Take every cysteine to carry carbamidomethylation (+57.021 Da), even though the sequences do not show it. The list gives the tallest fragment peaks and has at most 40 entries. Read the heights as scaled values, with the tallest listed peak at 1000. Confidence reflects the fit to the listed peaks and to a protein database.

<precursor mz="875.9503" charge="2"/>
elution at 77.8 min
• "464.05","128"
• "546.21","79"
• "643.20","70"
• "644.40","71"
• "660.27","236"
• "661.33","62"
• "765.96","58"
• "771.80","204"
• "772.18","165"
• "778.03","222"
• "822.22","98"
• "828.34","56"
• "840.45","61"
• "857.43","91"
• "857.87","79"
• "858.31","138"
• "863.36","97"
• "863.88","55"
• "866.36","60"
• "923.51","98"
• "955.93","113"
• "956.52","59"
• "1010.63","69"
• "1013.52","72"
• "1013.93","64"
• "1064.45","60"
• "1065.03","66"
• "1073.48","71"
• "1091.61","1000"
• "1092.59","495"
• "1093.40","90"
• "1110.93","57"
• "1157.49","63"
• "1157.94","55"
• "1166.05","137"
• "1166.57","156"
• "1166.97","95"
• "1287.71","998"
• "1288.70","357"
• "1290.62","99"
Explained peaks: 923.51: y9; 1091.61: y11 +PA; 546.21: y11^2; 1287.71: y13 +PV; 644.40: y13^2; 464.05: b4; 660.27: b6 +PV; 828.34: b8 +PA; 1073.48: y11-18; 643.20: b6-17; 661.33: b6 13C; 1092.59: y11 13C; 1288.70: y13 13C
Match: FMGQPVPATGFSIGVSR 90%
Molecular formula: C79H123N21O22S | Calculated mass: 1749.8872 Da | Bonds covered: 3 of 16 | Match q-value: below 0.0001 | Neutral mass: 1749.886 Da

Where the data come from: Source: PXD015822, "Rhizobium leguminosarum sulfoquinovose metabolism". Species: Rhizobium cf. leguminosarum. Sample conditions: material: whole cell lysate; treatment: sulfoquinovose. Digestion enzyme: trypsin. MS/MS on LTQ Orbitrap Elite, fragmentation by CID. The fragment scans are low resolution (about ±0.5 m/z).